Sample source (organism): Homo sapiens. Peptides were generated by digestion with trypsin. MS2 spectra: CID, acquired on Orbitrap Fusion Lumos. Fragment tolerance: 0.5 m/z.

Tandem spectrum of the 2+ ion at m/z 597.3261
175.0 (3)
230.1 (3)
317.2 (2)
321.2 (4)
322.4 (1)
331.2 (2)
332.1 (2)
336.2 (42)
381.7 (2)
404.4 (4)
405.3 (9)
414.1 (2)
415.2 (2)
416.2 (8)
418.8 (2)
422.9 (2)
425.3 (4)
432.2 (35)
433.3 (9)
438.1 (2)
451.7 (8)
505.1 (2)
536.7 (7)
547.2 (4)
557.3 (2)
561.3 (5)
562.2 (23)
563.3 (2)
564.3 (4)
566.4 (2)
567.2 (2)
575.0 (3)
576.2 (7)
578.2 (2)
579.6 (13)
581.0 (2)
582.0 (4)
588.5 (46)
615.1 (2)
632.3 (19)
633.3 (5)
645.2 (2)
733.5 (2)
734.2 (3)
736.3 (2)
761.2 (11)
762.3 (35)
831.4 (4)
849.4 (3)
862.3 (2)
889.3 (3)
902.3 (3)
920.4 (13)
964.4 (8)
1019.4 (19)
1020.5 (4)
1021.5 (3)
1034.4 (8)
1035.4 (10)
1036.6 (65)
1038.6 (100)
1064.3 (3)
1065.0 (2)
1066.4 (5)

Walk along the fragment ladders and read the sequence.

The precursor at m/z 597.3261, charge 2+, has a neutral mass of 1192.638 Da.

y ladder, starting at 19.018 for water plus a proton, read from the C-terminus:
y1 175.0: +156.0 = R
y? 432.2: +257.2 = tentatively A + W, or C(+57.02) + P, or E + Q, or R + T, order unknown
y? 561.3: +129.1 = E
y? 632.3: +71.0 = A
y? 761.2: +128.9 = E
Delta (MH+ - last y): 432.4 = Q with the terminal +304.21

b ions in order from the N-terminus, measured from a proton (1.007):
b2 562.2: +561.2 = tentatively A + W, or C(+57.02) + P, or E + Q, or R + T, after taking off the terminal +304.21, order unknown
b3 633.3: +71.1 = A
b4 762.3: +129.0 = E
b5 849.4: +87.1 = S
b6 920.4: +71.0 = A
b7 1019.4: +99.0 = V
Gap between the last b ion and the whole peptide (MH+, less water): 156.2 = R

The matched peptide is [+304.2071]-QEAESAVR, calculated mass 1192.637 Da.

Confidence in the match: confident, 99%
Annotation: y1 175.0, y4 432.2, y5 561.3, y6 632.3, y7 761.2, b2 562.2, b3 633.3, b4 762.3, b5 849.4, b6 920.4, b7 1019.4, y4-NH3 415.2, b5-H2O 831.4, b6-H2O 902.3, a1 405.3, parent-H2O 2+ 588.5, b2 isotope 563.3, b7 isotope 1020.5